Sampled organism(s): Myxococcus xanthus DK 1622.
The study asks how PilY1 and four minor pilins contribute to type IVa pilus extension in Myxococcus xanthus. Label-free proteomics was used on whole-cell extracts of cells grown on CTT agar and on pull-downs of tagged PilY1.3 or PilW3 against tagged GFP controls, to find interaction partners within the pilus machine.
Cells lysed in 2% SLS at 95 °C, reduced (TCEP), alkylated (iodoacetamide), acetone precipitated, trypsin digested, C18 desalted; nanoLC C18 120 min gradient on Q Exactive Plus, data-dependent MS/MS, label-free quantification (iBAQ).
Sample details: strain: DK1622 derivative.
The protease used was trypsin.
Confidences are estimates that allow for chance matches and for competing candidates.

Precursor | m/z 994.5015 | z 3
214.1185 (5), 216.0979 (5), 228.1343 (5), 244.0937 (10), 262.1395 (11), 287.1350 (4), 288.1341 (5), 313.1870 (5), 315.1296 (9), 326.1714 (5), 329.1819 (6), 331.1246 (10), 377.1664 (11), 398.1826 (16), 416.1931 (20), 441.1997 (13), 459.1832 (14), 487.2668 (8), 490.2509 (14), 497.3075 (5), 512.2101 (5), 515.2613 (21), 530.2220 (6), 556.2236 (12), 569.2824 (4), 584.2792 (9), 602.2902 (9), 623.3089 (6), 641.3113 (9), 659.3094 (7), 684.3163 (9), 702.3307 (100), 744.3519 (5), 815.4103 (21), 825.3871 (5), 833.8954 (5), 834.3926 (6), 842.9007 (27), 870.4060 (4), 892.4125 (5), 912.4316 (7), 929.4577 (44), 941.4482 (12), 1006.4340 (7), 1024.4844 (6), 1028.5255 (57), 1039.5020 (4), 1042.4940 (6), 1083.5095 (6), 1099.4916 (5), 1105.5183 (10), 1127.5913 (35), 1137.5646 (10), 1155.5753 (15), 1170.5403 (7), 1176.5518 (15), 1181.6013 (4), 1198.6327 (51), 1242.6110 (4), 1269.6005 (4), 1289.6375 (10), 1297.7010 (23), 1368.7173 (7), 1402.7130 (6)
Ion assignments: y2 (262.1395), y3 (377.1664), y4 (490.2509), y6 (702.3307), y7 (815.4103), y8 (929.4577), y9 (1028.5255), y10 (1127.5913), y11 (1198.6327), y12 (1297.7010), b2 (288.1341), b3 (416.1931), b4 (515.2613), b5 (602.2902), b6 (659.3094), b8 (870.4060), b9 (941.4482), b10 (1042.4940), b11 (1155.5753), b12 (1242.6110), y6-H2O (684.3163), y8-NH3 (912.4316), y11-NH3 (1181.6013), b3-H2O (398.1826), b5-H2O (584.2792), b10-H2O (1024.4844), b11-H2O (1137.5646), a4 (487.2668), internal VN (214.1185), internal SGA (216.0979), internal QV (228.1343), internal DQ (244.0937), internal NAT (287.1350), internal VVN (313.1870), internal ADQ (315.1296), internal LPD (326.1714), internal TQV (329.1819), internal SGAD (331.1246), internal PDLD (441.1997), internal PDLDD (556.2236)
Interpretation: WTQVSGPNATISGADQAVAVVNLPDLDDK, 0.99
Modified residues: none
Formula: C129H205N35O46
Monoisotopic mass: 2980.4778 Da
Precursor mass error: +1.6 ppm
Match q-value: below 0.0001